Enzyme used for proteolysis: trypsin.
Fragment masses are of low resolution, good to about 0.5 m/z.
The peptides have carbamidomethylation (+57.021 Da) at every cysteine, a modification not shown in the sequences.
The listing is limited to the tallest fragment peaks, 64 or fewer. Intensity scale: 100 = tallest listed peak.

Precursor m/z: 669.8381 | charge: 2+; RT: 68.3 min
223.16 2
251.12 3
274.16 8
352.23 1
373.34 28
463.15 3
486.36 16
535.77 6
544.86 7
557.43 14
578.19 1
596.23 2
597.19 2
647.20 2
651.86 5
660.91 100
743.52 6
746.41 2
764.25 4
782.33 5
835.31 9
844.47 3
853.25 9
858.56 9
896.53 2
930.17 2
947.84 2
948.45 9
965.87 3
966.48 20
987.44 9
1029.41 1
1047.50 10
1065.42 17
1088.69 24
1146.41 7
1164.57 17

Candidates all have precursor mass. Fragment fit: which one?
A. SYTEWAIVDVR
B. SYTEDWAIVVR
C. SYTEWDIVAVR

The answer is B, SYTEDWAIVVR.

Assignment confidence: near certain, 99%
Assigned peaks:
223.16 → a2
251.12 → b2
274.16 → y2
352.23 → b3
373.34 → y3
463.15 → b4-H2O
486.36 → y4
535.77 → y9-H2O++
544.86 → y9++
557.43 → y5
578.19 → b5-H2O
596.23 → b5
660.91 → parent-H2O++
743.52 → y6
764.25 → b6-H2O
782.33 → b6
835.31 → b7-H2O
853.25 → b7
858.56 → y7
948.45 → b8-H2O
966.48 → b8
987.44 → y8
1047.50 → b9-H2O
1065.42 → b9
1088.69 → y9
1164.57 → b10